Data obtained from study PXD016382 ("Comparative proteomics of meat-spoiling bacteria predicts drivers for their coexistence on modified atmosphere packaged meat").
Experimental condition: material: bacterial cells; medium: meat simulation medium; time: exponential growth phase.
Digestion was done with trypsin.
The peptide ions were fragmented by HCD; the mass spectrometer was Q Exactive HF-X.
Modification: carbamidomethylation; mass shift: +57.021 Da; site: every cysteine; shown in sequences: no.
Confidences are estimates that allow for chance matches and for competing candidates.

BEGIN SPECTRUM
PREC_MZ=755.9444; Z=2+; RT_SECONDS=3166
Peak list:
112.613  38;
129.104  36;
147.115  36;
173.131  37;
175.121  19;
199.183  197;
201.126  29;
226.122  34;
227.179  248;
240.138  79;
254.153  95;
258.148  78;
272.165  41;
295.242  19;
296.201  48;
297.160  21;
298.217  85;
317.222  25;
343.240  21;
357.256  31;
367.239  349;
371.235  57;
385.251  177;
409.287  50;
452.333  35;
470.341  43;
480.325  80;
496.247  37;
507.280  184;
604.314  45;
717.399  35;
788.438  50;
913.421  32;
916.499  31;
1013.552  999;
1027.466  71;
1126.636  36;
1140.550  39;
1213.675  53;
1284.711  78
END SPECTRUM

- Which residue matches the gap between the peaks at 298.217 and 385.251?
  The separation is 87.034, consistent with serine (S) at residue mass 87.032.

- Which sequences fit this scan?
  LIASIPQALAQTER (0.99)

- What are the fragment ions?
  175.121 (y1), 604.314 (y5), 717.399 (y6), 788.438 (y7), 916.499 (y8), 1013.552 (y9), 507.280 (y9++), 1126.636 (y10), 1213.675 (y11), 1284.711 (y12), 227.179 (b2), 298.217 (b3), 385.251 (b4), 367.239 (b4-H2O), 480.325 (b5-H2O), 199.183 (a2), 357.256 (a4), 173.131 (internal SI-CO), 201.126 (internal SI), 226.122 (internal PQ), 254.153 (internal IAS-H2O), 272.165 (internal IAS), 297.160 (internal PQA)
Another precursor seems to contribute: GSILINGTDFTNMK, 2+, precursor 755.89. Ions: 147.115 (y1), 258.148 (b3), 371.235 (b4), 913.421 (y8), 1027.466 (y9), 1140.550 (y10)